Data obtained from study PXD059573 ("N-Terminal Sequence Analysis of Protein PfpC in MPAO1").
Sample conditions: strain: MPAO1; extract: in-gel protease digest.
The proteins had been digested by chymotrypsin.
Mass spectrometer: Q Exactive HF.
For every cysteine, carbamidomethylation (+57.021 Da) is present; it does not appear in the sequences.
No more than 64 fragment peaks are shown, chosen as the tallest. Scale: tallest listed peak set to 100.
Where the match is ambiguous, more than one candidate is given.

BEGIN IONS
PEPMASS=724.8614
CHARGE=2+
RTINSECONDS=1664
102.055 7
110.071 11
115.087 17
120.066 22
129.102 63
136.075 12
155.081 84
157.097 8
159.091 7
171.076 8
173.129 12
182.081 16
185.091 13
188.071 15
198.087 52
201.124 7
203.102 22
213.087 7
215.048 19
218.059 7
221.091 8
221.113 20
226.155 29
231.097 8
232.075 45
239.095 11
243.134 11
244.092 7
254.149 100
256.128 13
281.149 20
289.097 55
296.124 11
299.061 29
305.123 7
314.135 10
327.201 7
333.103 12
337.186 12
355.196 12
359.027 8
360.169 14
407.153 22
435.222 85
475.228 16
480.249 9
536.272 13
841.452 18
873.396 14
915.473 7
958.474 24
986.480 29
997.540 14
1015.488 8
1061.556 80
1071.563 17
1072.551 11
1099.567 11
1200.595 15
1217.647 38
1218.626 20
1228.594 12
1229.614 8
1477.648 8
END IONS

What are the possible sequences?
#1 ACGVGGGRTGIIETT, almost certain, 99%

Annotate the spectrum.
y11 at 1061.556; b3 at 289.097; b2 at 232.075; y13 at 1217.647; b11 at 986.480; y1 at 120.066; y2-H2O at 203.102; y2 at 221.113; b10 at 873.396; b12 at 1099.567; y1-H2O at 102.055